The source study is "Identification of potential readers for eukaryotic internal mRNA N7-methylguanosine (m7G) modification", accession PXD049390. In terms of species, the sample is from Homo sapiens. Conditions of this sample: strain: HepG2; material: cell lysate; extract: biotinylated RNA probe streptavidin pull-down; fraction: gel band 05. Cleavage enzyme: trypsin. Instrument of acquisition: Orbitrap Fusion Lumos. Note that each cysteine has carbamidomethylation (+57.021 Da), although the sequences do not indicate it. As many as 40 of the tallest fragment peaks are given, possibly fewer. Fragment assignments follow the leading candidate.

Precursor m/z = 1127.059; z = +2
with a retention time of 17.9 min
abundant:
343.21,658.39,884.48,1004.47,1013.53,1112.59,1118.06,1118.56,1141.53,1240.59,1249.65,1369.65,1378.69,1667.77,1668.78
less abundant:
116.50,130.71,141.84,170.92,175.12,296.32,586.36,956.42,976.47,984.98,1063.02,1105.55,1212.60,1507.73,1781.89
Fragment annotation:
175.12: y1
343.21: y3
586.36: b6
658.39: y6
884.48: y8
976.47: y17-NH3^2+
984.98: y17^2+
1004.47: b9
1013.53: y9
1063.02: y19^2+
1112.59: y10
1118.06: p-H2O^2+
1118.56: p-NH3^2+
1141.53: b10
1240.59: b11
1249.65: y11
1369.65: b12
1378.69: y12
1507.73: y13
1667.77: y14
1668.78: y14 13C
Proposed peptides:
1) KGVSTLCEEHVEPETTLPAR (0.99)
Elemental formula: C95H157N27O34S
Matched intensity: 88%
Backbone bonds with an ion: 12 of 19
From protein: Lysine-rich nucleolar protein 1 (KNOP1, Q1ED39)
Observed mass: 2252.103 Da